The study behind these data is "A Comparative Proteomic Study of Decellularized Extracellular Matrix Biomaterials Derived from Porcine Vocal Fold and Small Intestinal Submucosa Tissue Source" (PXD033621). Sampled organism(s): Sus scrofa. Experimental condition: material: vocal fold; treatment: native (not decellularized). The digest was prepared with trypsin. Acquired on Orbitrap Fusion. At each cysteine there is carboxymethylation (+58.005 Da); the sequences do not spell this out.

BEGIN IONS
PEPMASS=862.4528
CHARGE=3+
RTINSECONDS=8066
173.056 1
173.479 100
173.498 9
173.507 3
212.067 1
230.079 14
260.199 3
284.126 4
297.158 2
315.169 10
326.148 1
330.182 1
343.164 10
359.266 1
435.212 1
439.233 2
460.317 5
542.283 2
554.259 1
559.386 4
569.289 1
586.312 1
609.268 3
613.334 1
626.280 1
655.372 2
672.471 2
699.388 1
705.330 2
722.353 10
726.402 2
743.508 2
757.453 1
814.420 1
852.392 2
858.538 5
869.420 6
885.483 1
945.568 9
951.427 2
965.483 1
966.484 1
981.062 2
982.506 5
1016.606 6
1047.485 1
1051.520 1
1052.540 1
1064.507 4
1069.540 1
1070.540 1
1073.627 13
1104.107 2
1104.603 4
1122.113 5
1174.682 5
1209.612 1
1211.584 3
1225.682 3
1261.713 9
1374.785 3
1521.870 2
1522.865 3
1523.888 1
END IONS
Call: DGGIPADPNNIFLSTGASDAIVTVLK
Reliability: 0.99
Also possible: none found
Mods: none; Calculated mass: 2584.3384 Da; Precursor mass error: -0.7 ppm; Matched intensity: 45%; Cleavages seen: 19 of 25; Protein match: Alanine aminotransferase 1 (PPP1R16A, A0A287BMB4); Protein positions: 705-730; Observed mass: 2584.337 Da; Residues the ladder does not order: D1-G2, P5-D7, P8-N10, L25-K26
Fragment matches:
230.08	b3
1073.63	y11
315.17	a4
343.16	b4
1261.71	y13
945.57	y9
1016.61	y10
1174.68	y12
460.32	y4
1122.11	y22++
858.54	y8
1064.51	b11
284.13	internal PAD
559.39	y5
609.27	internal PADPNN
1211.58	b12
260.20	y2
1522.87	y15 isotope
1374.79	y14
743.51	y7
705.33	b8-H2O
439.23	internal PNNI
951.43	b10
1521.87	y15
672.47	y6
326.15	internal PNN
359.27	y3
626.28	b7
1047.49	b11-NH3
699.39	internal PNNIFL
173.06	b2
212.07	b3-H2O